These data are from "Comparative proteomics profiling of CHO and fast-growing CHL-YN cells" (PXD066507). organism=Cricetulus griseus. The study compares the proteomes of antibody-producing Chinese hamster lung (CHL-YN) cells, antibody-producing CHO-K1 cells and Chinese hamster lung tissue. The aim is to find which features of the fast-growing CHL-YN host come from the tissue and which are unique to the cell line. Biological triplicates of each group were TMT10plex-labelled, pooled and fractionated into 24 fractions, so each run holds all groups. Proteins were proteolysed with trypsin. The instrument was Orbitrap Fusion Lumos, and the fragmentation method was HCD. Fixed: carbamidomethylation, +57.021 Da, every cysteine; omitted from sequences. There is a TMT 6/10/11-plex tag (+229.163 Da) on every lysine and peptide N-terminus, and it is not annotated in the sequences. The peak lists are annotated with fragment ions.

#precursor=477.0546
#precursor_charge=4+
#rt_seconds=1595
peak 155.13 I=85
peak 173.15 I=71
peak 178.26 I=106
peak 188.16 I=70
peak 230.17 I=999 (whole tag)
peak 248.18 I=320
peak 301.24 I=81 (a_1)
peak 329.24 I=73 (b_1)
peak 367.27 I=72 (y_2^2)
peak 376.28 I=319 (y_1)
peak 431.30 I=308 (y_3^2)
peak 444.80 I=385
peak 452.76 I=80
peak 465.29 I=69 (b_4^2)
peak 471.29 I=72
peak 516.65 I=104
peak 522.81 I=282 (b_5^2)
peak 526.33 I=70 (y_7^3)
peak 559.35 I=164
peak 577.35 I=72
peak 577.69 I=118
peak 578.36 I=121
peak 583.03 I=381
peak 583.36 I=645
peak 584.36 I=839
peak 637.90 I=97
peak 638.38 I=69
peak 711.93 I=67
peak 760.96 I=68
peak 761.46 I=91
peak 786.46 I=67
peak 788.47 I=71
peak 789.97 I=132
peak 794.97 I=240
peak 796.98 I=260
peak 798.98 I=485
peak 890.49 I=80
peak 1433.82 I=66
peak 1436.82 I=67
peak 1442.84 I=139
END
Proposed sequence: VKENDQKK (confident)
Theoretical neutral mass: 1904.1866 Da | Precursor mass error: +1.4 ppm | Residues whose order the peaks leave open: K2-N4